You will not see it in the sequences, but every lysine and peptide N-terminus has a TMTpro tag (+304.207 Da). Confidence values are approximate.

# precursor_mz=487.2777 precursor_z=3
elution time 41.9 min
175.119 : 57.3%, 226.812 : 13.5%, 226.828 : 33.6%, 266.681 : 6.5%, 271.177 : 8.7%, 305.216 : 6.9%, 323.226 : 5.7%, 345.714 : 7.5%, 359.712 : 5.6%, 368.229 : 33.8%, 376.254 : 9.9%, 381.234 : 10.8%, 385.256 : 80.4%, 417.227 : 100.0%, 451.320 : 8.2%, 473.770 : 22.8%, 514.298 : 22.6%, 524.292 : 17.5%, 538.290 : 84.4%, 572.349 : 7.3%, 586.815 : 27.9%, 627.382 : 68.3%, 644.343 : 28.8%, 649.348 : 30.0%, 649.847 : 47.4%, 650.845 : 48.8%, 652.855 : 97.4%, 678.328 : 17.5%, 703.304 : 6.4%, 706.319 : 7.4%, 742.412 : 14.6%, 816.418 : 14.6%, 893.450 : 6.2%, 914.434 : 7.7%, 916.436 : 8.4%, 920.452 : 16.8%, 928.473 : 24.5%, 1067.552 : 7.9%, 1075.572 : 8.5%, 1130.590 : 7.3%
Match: ARGEDIEPLR 99%
Calculated monoisotopic mass: 1458.8115 Da; Error: -0.2 ppm; Intensity explained: 59%; Cleavages seen: 8 of 9; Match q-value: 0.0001
Peak assignments: [(175.119, "y_1+"), (385.256, "y_3+"), (514.298, "y_4+"), (627.382, "y_5+"), (742.412, "y_6+"), (928.473, "y_8+"), (376.254, "b_1+"), (266.681, "b_2++"), (359.712, "b_4++"), (417.227, "b_5++"), (473.770, "b_6++"), (1075.572, "b_7+"), (538.290, "b_7++"), (586.815, "b_8++"), (271.177, "y_2-NH3+"), (368.229, "y_3-NH3+"), (1067.552, "y_9-NH3+"), (572.349, "b_3-NH3+"), (816.418, "b_5-NH3+"), (305.216, "intact tag")]

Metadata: Peptides were generated by digestion with trypsin. Mass spectrometer: Orbitrap Fusion Lumos.